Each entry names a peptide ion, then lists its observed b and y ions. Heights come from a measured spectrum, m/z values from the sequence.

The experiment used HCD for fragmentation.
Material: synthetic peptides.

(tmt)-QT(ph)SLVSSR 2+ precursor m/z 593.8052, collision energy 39
175.119 ... 100 "y1"
262.151 ... 12 "y2"
349.183 ... 19 "y3"
358.229 ... 26 "b1"
448.251 ... 16 "y4"
561.336 ... 11 "y5"
648.367 ... 54 "y6"
739.359 ... 9 "b4"
838.427 ... 6 "b5"

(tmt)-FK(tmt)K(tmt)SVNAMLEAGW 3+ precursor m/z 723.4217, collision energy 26
205.097 ... 67 "y1"
262.119 ... 85 "y2"
333.156 ... 24 "y3"
367.752 ... 2 "b2++"
462.198 ... 7 "y4"
546.381 ... 4 "b3++"
575.282 ... 5 "y5"
589.897 ... 2 "b4++"
639.431 ... 5 "b5++"
696.453 ... 7 "b6++"
731.971 ... 15 "b7++"
797.491 ... 44 "b8++"
854.033 ... 45 "b9++"
918.555 ... 100 "b10++"
954.073 ... 87 "b11++"
982.584 ... 82 "b12++"

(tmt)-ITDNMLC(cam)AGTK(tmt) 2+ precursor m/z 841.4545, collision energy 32
343.254 ... 67 "b1"
376.276 ... 60 "y1"
444.302 ... 20 "b2"
477.323 ... 17 "y2"
534.345 ... 51 "y3"
559.329 ... 100 "b3"
605.382 ... 38 "y4"
673.372 ... 36 "b4"
765.413 ... 58 "y5"
804.412 ... 46 "b5"
878.497 ... 33 "y6"
917.496 ... 44 "b6"
1009.537 ... 14 "y7"
1077.527 ... 23 "b7"
1123.580 ... 65 "y8"
1148.564 ... 16 "b8"
1205.586 ... 11 "b9"
1238.607 ... 19 "y9"
1306.633 ... 13 "b10"
1339.655 ... 56 "y10"

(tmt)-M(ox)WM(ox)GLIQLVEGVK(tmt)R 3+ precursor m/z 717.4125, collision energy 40
175.119 ... 60 "y1"
266.692 ... 3 "y2++"
344.737 ... 100 "y4++"
377.206 ... 29 "b1"
409.258 ... 5 "y5++"
458.793 ... 14 "y6++"
532.377 ... 16 "y2"
563.285 ... 9 "b2"
579.364 ... 24 "y8++"
631.445 ... 3 "y3"
635.906 ... 24 "y9++"
688.467 ... 59 "y4"
692.448 ... 14 "y10++"
710.320 ... 3 "b3"
720.959 ... 48 "y11++"
767.342 ... 29 "b4"
794.476 ... 3 "y12++"
880.426 ... 21 "b5"
887.516 ... 7 "y13++"
916.578 ... 66 "y6"
1029.662 ... 55 "y7"
1157.720 ... 60 "y8"
1270.804 ... 33 "y9"
1383.889 ... 7 "y10"
1440.910 ... 19 "y11"

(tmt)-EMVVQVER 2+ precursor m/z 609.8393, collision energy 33
175.119 ... 100 "y1"
304.162 ... 6 "y2"
359.213 ... 36 "b1"
403.230 ... 5 "y3"
490.253 ... 26 "b2"
531.289 ... 8 "y4"
589.322 ... 68 "b3"
630.357 ... 16 "y5"
688.390 ... 55 "b4"
729.425 ... 14 "y6"
816.449 ... 61 "b5"
860.466 ... 34 "y7"
915.517 ... 24 "b6"
1044.560 ... 30 "b7"

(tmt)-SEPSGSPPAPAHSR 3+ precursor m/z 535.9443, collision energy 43
175.119 ... 13 "y1"
200.109 ... 3 "y3++"
235.627 ... 1 "y4++"
262.151 ... 8 "y2"
284.154 ... 26 "y5++"
317.202 ... 17 "b1"
319.672 ... 3 "y6++"
368.198 ... 12 "y7++"
399.210 ... 11 "y3"
416.725 ... 14 "y8++"
446.245 ... 100 "b2"
470.247 ... 13 "y4"
532.268 ... 3 "y11++"
543.298 ... 6 "b3"
567.300 ... 71 "y5"
630.330 ... 20 "b4"
638.337 ... 24 "y6"
687.351 ... 45 "b5"
735.390 ... 96 "y7"
774.383 ... 30 "b6"
832.442 ... 15 "y8"
976.496 ... 1 "y10"

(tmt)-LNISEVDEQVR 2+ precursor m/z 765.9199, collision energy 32
175.119 ... 38 "y1"
274.187 ... 6 "y2"
343.254 ... 45 "b1"
402.246 ... 22 "y3"
457.297 ... 37 "b2"
531.289 ... 100 "y4"
570.381 ... 23 "b3"
646.315 ... 7 "y5"
657.413 ... 12 "b4"
745.384 ... 17 "y6"
786.456 ... 42 "b5"
874.427 ... 8 "y7"
885.524 ... 23 "b6"
961.458 ... 37 "y8"
1000.551 ... 75 "b7"
1074.543 ... 19 "y9"
1129.594 ... 23 "b8"
1188.585 ... 53 "y10"
1257.652 ... 21 "b9"
1356.721 ... 17 "b10"

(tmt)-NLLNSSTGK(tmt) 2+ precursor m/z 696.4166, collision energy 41
344.213 ... 100 "b1"
376.276 ... 42 "y1"
433.297 ... 30 "y2"
457.297 ... 76 "b2"
534.345 ... 19 "y3"
570.381 ... 40 "b3"
621.377 ... 26 "y4"
684.424 ... 32 "b4"
708.409 ... 32 "y5"
771.456 ... 13 "b5"
822.452 ... 43 "y6"
858.488 ... 8 "b6"
935.536 ... 26 "y7"
959.536 ... 2 "b7"
1016.557 ... 7 "b8"
1048.620 ... 12 "y8"

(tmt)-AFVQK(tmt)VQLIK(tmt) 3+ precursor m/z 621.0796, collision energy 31
566.368 ... 50 "b6++"
630.397 ... 100 "b7++"
686.939 ... 50 "b8++"
781.016 ... 50 "y9++"

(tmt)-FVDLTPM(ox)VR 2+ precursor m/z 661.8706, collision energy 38
175.119 ... 87 "y1"
274.187 ... 26 "y2"
377.239 ... 71 "b1"
476.307 ... 26 "b2"
518.276 ... 5 "y4"
591.334 ... 100 "b3"
619.323 ... 3 "y5"
704.418 ... 26 "b4"
732.407 ... 12 "y6"
805.466 ... 41 "b5"
847.434 ... 3 "y7"
902.518 ... 1 "b6"
946.503 ... 3 "y8"
1049.554 ... 2 "b7"

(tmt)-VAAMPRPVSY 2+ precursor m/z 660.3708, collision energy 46
182.081 ... 9 "y1"
269.113 ... 10 "y2"
329.239 ... 27 "b1"
368.182 ... 10 "y3"
400.276 ... 48 "b2"
428.257 ... 3 "b6++"
465.234 ... 18 "y4"
471.313 ... 100 "b3"
526.318 ... 1 "b8++"
602.353 ... 58 "b4"
621.336 ... 2 "y5"
699.406 ... 3 "b5"
718.388 ... 11 "y6"
849.429 ... 4 "y7"
920.466 ... 4 "y8"
991.503 ... 11 "y9"

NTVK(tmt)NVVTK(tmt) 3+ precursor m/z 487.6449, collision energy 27
216.098 ... 12 "b2"
336.716 ... 8 "b4++"
376.276 ... 32 "y1"
393.737 ... 18 "b5++"
443.271 ... 42 "b6++"
477.323 ... 66 "y2"
573.884 ... 24 "y6++"
576.392 ... 100 "y3"
623.418 ... 9 "y7++"
672.424 ... 7 "b4"
675.460 ... 6 "y4"
789.503 ... 10 "y5"